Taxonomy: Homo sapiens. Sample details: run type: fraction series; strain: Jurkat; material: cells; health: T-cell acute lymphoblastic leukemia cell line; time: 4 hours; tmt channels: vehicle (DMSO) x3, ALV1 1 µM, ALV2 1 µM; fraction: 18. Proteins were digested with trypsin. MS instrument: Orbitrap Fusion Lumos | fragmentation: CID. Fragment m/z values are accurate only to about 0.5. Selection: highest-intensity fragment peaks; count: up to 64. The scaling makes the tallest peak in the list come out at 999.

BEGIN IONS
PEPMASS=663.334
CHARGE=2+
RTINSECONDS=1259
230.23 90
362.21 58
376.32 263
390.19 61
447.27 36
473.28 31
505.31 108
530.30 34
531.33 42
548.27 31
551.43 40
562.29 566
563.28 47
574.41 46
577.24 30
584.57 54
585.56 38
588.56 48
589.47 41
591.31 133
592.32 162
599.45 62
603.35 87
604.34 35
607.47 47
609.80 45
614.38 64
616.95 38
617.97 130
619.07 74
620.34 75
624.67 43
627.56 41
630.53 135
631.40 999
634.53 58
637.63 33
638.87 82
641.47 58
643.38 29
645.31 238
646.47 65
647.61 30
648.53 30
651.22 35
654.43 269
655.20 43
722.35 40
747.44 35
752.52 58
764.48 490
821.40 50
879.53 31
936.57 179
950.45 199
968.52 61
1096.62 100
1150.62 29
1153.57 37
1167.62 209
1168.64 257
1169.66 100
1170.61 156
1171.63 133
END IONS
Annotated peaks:
a1	362.21
y1	376.32
b1	390.19
b2	447.27
y2	505.31
b3	562.29
b3 iso1	563.28
prec-H2O 2+	654.43
b4	722.35
y4-NH3	747.44
y4	764.48
b5	821.40
y5	879.53
y6	936.57
b6	950.45
Assignment: [TMT6plex]-C[Carbamidomethyl]GDC[Carbamidomethyl]VEK[TMT6plex]
Posterior probability: 0.99
Modified residues: a TMT 6/10/11-plex tag on the N-terminus, carbamidomethylation on C1, carbamidomethylation on C4 and a TMT 6/10/11-plex tag on K7 | Formula: C48[13C]8H94N12[15N]2O18S2 | Calculated mass: 1324.6521 Da | Share of listed intensity explained: 35% | Backbone bonds with an ion: 6 of 6 | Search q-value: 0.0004 | From protein: Protein Churchill (CHURC1, Q8WUH1) | Organism: Homo sapiens